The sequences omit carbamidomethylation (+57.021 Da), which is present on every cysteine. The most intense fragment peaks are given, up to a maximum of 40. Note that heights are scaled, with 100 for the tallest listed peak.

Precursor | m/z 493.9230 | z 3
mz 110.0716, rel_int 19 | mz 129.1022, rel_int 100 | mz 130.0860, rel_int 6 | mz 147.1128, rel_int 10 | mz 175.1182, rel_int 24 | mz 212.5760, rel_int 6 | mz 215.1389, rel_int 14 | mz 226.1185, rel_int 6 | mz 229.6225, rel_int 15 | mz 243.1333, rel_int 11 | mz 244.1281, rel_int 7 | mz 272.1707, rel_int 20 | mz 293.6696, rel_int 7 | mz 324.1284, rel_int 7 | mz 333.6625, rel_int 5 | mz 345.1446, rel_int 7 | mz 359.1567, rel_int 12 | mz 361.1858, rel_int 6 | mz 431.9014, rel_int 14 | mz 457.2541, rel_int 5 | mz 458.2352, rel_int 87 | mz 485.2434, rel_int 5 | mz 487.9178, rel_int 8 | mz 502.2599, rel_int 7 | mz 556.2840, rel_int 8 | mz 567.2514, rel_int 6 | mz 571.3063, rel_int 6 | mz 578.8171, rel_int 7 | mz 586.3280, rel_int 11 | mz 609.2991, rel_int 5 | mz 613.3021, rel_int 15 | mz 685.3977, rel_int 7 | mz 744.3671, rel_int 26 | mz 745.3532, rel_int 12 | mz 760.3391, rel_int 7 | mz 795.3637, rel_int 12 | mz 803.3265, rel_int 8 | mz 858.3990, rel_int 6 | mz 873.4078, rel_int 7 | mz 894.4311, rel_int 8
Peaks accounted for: 110.0716: immonium H | 175.1182: y1 | 229.6225: y4++ | 244.1281: int. KD | 293.6696: y5++ | 324.1284: b3 | 333.6625: b6++ | 361.1858: y3 | 431.9014: y11+++ | 457.2541: y8++ | 458.2352: y4 | 487.9178: p-H2O+++ | 567.2514: b5 | 578.8171: y10++ | 586.3280: y5 | 685.3977: y6 | 795.3637: b7 | 894.4311: b8
Proposed peptide: ADHKDVEVKPADR (prob. 99%)
Chemical formula: C62H102N20O22; Cleavages seen: 9 of 12; Protein's organism: Mus musculus; Observed mass: 1478.747 Da; Residues the ladder does not order: A1-D2, K4-D5, A11-D12

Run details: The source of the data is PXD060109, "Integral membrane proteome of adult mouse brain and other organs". organism=Mus musculus. Conditions of this sample: genotype: wild type; material: intestine; extract: integral membrane fraction (carbonate-extracted); time: adult. The digest was prepared with trypsin.